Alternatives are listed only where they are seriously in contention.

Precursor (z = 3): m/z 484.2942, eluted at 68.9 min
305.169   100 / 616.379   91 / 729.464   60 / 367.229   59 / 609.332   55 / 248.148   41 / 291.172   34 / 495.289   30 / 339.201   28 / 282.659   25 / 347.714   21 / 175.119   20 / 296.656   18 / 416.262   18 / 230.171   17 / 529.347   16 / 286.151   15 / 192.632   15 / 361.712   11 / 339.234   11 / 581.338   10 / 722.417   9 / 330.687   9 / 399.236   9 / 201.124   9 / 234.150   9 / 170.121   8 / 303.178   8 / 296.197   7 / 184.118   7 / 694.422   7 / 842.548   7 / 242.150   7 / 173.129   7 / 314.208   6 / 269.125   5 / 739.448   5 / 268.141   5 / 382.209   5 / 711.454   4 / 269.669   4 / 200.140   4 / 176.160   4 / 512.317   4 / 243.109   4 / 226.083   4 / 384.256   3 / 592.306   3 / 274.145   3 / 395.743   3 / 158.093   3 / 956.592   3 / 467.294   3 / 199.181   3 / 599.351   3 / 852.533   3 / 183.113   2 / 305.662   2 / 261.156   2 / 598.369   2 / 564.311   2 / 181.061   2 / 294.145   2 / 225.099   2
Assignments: b3++ at 305.169; y5 at 616.379; y6 at 729.464; b1 at 367.229; b3 at 609.332; b2++ at 248.148; b2 at 495.289; y1 at 175.119; b3-NH3++ at 296.656; y3 at 416.262; intact tag at 230.171; y4 at 529.347; y2-NH3 at 286.151; b4++ at 361.712; a1 at 339.234; a3 at 581.338; b4 at 722.417; y3-NH3 at 399.236; int. LS at 201.124; y2 at 303.178; int. ILS-H2O at 296.197; b1++ at 184.118; a4 at 694.422; y7 at 842.548; int. LQ at 242.150; int. LS-CO at 173.129; int. ILS at 314.208; y6-H2O at 711.454; y4-NH3 at 512.317; int. QN at 243.109; b3-NH3 at 592.306; y1-NH3 at 158.093; y8 at 956.592; a2 at 467.294; y5-NH3 at 599.351; int. LS-H2O at 183.113; y5-H2O at 598.369
Leading candidate: [TMT6plex]-HQNILSLLQR [99%]
Modifications: a TMT 6/10/11-plex tag on the N-terminus; Elemental formula: C61[13C]4H112N19[15N]O17; Monoisotopic mass: 1449.8619 Da; Mass error: -0.8 ppm; Cleavages seen: 9 of 9; Source protein: Accessory gland protein Acp36DE (Acp36DE, Q9V3R1); Order not fixed by the main ion series: none

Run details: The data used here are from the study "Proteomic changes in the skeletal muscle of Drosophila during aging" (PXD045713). Species sampled: Drosophila melanogaster. Proteins were digested with trypsin. Spectra from Orbitrap Fusion, fragmentation method HCD.